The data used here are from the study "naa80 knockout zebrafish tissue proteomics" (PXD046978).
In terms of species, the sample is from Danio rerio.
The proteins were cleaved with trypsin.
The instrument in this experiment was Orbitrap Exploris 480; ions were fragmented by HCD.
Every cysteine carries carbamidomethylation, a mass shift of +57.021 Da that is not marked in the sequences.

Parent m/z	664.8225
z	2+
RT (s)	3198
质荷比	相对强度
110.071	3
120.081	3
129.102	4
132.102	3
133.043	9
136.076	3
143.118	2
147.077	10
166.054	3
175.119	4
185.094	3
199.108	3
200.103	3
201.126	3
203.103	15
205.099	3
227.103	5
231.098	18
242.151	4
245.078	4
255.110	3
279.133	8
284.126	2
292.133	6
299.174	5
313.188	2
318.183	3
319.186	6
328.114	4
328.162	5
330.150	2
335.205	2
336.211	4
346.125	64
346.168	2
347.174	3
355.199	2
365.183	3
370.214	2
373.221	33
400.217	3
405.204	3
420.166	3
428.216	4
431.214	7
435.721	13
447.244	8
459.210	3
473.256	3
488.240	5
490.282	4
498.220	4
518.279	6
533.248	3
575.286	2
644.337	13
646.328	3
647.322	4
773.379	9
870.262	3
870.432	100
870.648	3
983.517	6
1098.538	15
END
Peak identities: y1 175.12; internal PT 199.11; a2 203.10; internal PE 227.10; b2 231.10; internal ED 245.08; internal PEG 284.13; b3-H2O 328.11; b3 346.13; y3 373.22; a4 431.21; y8++ 435.72; b4 459.21; internal PEGVD 498.22; y6 644.34; y7 773.38; y8 870.43; y9 983.52; y10 1098.54
Candidate: TEDLPEGVDPTR [near certain]
Formula: C55H89N15O23
Precursor error: +3.7 ppm
Bonds covered: 7 of 11
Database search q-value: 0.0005
Source protein: Villin-1 (vil1, F1QVU3)
Termini: one end was not made by the enzyme